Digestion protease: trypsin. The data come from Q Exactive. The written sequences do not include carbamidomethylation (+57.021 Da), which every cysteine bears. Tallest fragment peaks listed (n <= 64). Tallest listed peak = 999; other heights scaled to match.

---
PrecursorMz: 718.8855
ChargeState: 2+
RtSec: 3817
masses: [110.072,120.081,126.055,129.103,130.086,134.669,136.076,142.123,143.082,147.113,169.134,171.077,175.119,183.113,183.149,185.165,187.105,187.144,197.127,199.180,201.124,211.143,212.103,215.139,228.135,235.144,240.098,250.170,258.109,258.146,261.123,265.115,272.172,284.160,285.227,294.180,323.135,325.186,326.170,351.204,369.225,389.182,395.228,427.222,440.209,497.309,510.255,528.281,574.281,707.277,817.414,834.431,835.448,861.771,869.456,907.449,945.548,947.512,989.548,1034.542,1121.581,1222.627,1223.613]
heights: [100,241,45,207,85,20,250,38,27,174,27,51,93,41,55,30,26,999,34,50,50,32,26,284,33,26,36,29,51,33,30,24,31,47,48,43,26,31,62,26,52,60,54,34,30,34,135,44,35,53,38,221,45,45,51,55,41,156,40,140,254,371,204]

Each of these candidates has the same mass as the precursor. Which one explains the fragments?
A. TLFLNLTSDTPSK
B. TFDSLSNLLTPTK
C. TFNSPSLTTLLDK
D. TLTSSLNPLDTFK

Choose D, TLTSSLNPLDTFK.

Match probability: 99%
Labelled peaks: y1 +K at 147.113, y2 +F at 294.180, y3 +T at 395.228, y4 +D at 510.255, y7 +NPL at 834.431, y8 +L at 947.512, y9 +S at 1034.542, y10 +S at 1121.581, y11 +T at 1222.627, b2 +TL at 215.139, y1-H2O at 129.103, y1-NH3 at 130.086, y7-NH3 at 817.414, b2-H2O at 197.127, a2 at 187.144, int. SL-H2O at 183.113, int. PL-CO at 183.149, int. SL at 201.124, int. PL at 211.143, int. NP at 212.103, int. LN at 228.135, int. LNP at 325.186, int. PLD at 326.170, int. PLDTF at 574.281, immonium F at 120.081